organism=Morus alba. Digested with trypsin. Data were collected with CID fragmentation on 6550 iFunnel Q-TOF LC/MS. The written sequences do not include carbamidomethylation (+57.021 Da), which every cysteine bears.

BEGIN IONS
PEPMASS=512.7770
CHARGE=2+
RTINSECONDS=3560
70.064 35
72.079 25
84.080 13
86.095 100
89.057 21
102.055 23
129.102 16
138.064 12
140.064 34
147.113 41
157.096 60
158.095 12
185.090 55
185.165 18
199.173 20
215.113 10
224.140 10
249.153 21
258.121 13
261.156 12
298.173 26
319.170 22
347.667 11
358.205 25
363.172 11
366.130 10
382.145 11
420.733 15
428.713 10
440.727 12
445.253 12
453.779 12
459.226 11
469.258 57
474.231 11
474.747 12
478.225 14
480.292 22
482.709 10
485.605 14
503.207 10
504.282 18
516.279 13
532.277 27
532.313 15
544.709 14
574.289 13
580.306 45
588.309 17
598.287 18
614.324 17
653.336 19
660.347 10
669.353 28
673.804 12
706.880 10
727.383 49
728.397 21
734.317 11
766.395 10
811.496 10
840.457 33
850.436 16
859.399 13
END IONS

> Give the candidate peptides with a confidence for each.
SPLFSQFAK, probability 99%

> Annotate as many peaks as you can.
86.095 (L/I immonium) | 157.096 (a2) | 469.258 (y8^2) | 185.090 (b2) | 727.383 (y6) | 580.306 (y5) | 147.113 (y1) | 70.064 (P immonium) | 840.457 (y7) | 532.277 (b5) | 298.173 (b3) | 504.282 (a5) | 129.102 (y1-H2O) | 420.733 (y7^2) | 84.080 (K-NH3 immonium) | 445.253 (b4) | 660.347 (b6)

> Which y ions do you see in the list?
y1, y5, y6, y7 and y8.

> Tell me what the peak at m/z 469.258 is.
Peak m/z 469.258 -> y8^2: the last 8 residues (PLFSQFAK), charge 2+.

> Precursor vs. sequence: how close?
Expected m/z 512.7767; deviation +0.5 ppm.

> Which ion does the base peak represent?
The identity of the m/z 86.095 peak is L/I immonium: the immonium ion of leucine or isoleucine.